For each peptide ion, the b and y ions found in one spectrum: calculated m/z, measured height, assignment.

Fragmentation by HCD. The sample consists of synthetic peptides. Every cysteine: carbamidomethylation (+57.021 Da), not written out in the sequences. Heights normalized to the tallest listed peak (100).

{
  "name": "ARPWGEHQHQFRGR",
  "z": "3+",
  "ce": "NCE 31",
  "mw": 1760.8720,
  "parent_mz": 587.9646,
  "Mz": [175.119, 228.146, 232.140, 256.142, 400.717, 417.704, 464.747, 481.733, 533.276, 550.263, 568.299, 614.292, 626.308, 663.369, 697.342, 719.348, 765.877, 767.874, 794.387, 800.427, 834.401, 962.459],
  "intensity": [7, 21, 2, 2, 7, 3, 5, 7, 31, 5, 13, 3, 8, 4, 12, 6, 2, 100, 3, 5, 5, 6],
  "annotation": ["y1", "b2", "y2", "b4++", "y6++", "b7++", "y7++", "b8++", "y8++", "b9++", "b5", "b10++", "y10++", "y5", "b6", "y11++", "b12++", "y12++", "b13++", "y6", "b7", "b8"]
}

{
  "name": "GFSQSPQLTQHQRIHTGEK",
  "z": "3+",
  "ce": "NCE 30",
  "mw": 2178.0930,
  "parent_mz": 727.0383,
  "Mz": [147.113, 205.097, 292.129, 333.177, 434.225, 507.220, 553.297, 571.283, 667.850, 684.367, 724.392, 788.421, 836.948, 880.464, 944.493, 968.527, 988.009, 1105.586, 1334.692],
  "intensity": [1, 14, 6, 2, 6, 2, 1, 4, 8, 1, 11, 5, 100, 65, 9, 1, 35, 3, 1],
  "annotation": ["y1", "b2", "b3", "y3", "y4", "b5", "y9++", "y5", "y11++", "y6", "y12++", "y13++", "y14++", "y15++", "y16++", "y8", "y17++", "y9", "y11"]
}

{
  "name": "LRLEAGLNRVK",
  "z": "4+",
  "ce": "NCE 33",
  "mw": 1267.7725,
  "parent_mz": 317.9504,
  "Mz": [147.113, 246.181, 253.161, 256.663, 258.666, 270.192, 315.208, 343.719, 379.238, 383.277, 402.282, 500.301, 512.319, 516.325, 583.356, 629.409, 640.378, 686.431, 757.468],
  "intensity": [11, 4, 100, 3, 5, 59, 9, 19, 7, 13, 8, 6, 20, 66, 2, 11, 3, 20, 3],
  "annotation": ["y1", "y2", "y7+++", "b4++", "y4++", "b2", "y5++", "y6++", "y7++", "b3", "y3", "y9++", "b4", "y4", "b5", "y5", "b6", "y6", "y7"]
}

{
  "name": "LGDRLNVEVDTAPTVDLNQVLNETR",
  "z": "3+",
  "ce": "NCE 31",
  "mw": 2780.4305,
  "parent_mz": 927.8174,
  "Mz": [171.113, 175.119, 276.167, 405.209, 449.243, 519.252, 556.291, 606.815, 632.336, 731.405, 749.897, 768.436, 859.463, 897.479, 973.506, 996.547, 1026.024, 1086.590, 1111.574, 1201.617, 1212.622, 1283.659, 1300.686, 1481.759, 1498.786],
  "intensity": [30, 45, 40, 18, 23, 46, 13, 23, 71, 43, 27, 31, 34, 72, 59, 23, 18, 42, 45, 64, 28, 100, 26, 20, 83],
  "annotation": ["b2", "y1", "y2", "y3", "b8++", "y4", "b10++", "b11++", "y5", "y6", "y13++", "b7", "y7", "b8", "y8", "b9", "b19++", "y9", "b10", "y10", "b11", "b12", "y11", "b14", "y13"]
}

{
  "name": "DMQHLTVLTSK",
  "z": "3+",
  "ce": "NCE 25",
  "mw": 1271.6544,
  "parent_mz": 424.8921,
  "Mz": [147.113, 224.642, 234.145, 247.075, 335.193, 363.666, 448.277, 449.771, 512.192, 513.801, 547.345, 579.321, 625.276, 648.393, 726.324, 761.477, 825.392],
  "intensity": [100, 22, 42, 13, 85, 9, 96, 18, 18, 31, 53, 22, 13, 46, 27, 32, 8],
  "annotation": ["y1", "y4++", "y2", "b2", "y3", "b6++", "y4", "y8++", "b4", "y9++", "y5", "y10++", "b5", "y6", "b6", "y7", "b7"]
}

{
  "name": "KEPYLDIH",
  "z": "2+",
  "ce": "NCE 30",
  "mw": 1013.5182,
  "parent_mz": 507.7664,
  "Mz": [156.077, 258.145, 269.161, 330.671, 355.198, 379.198, 384.188, 497.272, 518.261, 631.345, 660.335, 746.372, 757.388, 859.456, 886.430],
  "intensity": [51, 15, 45, 1, 1, 38, 13, 14, 1, 1, 10, 15, 100, 5, 8],
  "annotation": ["y1", "b2", "y2", "y5++", "b3", "y6++", "y3", "y4", "b4", "b5", "y5", "b6", "y6", "b7", "y7"]
}

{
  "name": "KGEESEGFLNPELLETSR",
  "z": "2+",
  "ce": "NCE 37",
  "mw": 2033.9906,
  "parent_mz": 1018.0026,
  "Mz": [175.119, 186.124, 262.151, 315.166, 363.199, 444.209, 492.241, 531.241, 546.254, 605.325, 660.284, 717.305, 718.409, 864.373, 944.505, 977.457, 1058.548, 1091.500, 1171.632, 1317.596, 1318.700, 1375.722, 1430.680, 1504.764, 1591.796, 1720.839, 1849.881, 1906.903],
  "intensity": [20, 8, 10, 14, 31, 13, 20, 8, 2, 21, 10, 6, 30, 11, 100, 9, 41, 11, 32, 2, 12, 39, 1, 13, 18, 5, 2, 7],
  "annotation": ["y1", "b2", "y2", "b3", "y3", "b4", "y4", "b5", "b10++", "y5", "b6", "b7", "y6", "b8", "y8", "b9", "y9", "b10", "y10", "b12", "y11", "y12", "b13", "y13", "y14", "y15", "y16", "y17"]
}

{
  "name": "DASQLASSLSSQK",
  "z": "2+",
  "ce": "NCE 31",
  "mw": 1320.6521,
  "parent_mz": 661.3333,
  "Mz": [147.113, 187.071, 274.103, 275.171, 362.203, 402.162, 449.235, 515.246, 562.320, 586.283, 649.352, 736.384, 807.421, 920.505, 1048.563, 1135.595],
  "intensity": [13, 37, 12, 5, 11, 18, 20, 18, 8, 8, 21, 61, 100, 56, 8, 4],
  "annotation": ["y1", "b2", "b3", "y2", "y3", "b4", "y4", "b5", "y5", "b6", "y6", "y7", "y8", "y9", "y10", "y11"]
}

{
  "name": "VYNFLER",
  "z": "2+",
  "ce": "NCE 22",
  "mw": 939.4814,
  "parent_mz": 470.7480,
  "Mz": [175.119, 263.139, 304.162, 339.682, 377.182, 417.246, 421.214, 524.250, 564.314, 637.334, 678.357, 766.377, 841.420],
  "intensity": [2, 28, 4, 2, 8, 10, 6, 2, 18, 1, 100, 1, 28],
  "annotation": ["y1", "b2", "y2", "y5++", "b3", "y3", "y6++", "b4", "y4", "b5", "y5", "b6", "y6"]
}

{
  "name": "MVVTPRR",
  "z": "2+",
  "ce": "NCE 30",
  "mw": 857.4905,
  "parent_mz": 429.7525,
  "Mz": [175.119, 231.116, 265.164, 314.698, 364.232, 428.273, 529.320, 628.389],
  "intensity": [100, 73, 7, 24, 33, 27, 35, 60],
  "annotation": ["y1", "b2", "y4++", "y5++", "y6++", "y3", "y4", "y5"]
}

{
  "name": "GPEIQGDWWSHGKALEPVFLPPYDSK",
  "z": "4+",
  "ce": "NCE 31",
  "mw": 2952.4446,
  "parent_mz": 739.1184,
  "Mz": [147.113, 155.081, 234.145, 284.124, 349.172, 353.674, 397.208, 410.216, 512.235, 525.267, 535.296, 581.811, 609.288, 630.304, 663.327, 706.341, 712.350, 810.402, 819.425, 831.905, 896.426, 942.996, 966.493, 994.487, 1068.021, 1124.563, 1162.614],
  "intensity": [5, 13, 10, 33, 2, 28, 7, 1, 2, 5, 2, 3, 16, 4, 5, 100, 4, 2, 10, 3, 6, 3, 14, 8, 5, 2, 4],
  "annotation": ["y1", "b2", "y2", "b3", "y3", "y6++", "b4", "y7++", "y4", "b5", "y14+++", "y10++", "y5", "b17+++", "b18+++", "y6", "b19+++", "y21+++", "y7", "b15++", "b16++", "y17++", "y8", "b18++", "b19++", "b20++", "y10"]
}

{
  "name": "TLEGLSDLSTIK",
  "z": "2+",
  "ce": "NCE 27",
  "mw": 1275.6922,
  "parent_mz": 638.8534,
  "Mz": [147.113, 215.139, 260.197, 344.182, 361.245, 382.213, 401.203, 438.755, 448.277, 514.287, 531.787, 561.361, 588.330, 601.319, 676.388, 716.346, 763.420, 829.430, 876.504, 916.462, 933.525, 1017.510, 1062.568, 1175.652],
  "intensity": [5, 74, 3, 12, 5, 1, 8, 1, 11, 4, 4, 10, 4, 1, 13, 1, 50, 1, 11, 2, 59, 1, 100, 1],
  "annotation": ["y1", "b2", "y2", "b3", "y3", "y7++", "b4", "y8++", "y4", "b5", "y10++", "y5", "y11++", "b6", "y6", "b7", "y7", "b8", "y8", "b9", "y9", "b10", "y10", "y11"]
}

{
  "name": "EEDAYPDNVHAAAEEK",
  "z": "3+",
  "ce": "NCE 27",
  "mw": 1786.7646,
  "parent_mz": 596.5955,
  "Mz": [147.113, 259.092, 276.155, 374.119, 378.188, 445.157, 484.743, 542.257, 547.272, 590.783, 618.309, 672.315, 707.833, 755.368, 765.347, 968.480, 1083.506, 1180.559],
  "intensity": [2, 3, 3, 2, 1, 2, 2, 3, 2, 100, 3, 23, 3, 5, 8, 1, 1, 2],
  "annotation": ["y1", "b2", "y2", "b3", "y7++", "b4", "y9++", "y10++", "y5", "y11++", "y6", "y12++", "y13++", "y7", "y14++", "y9", "y10", "y11"]
}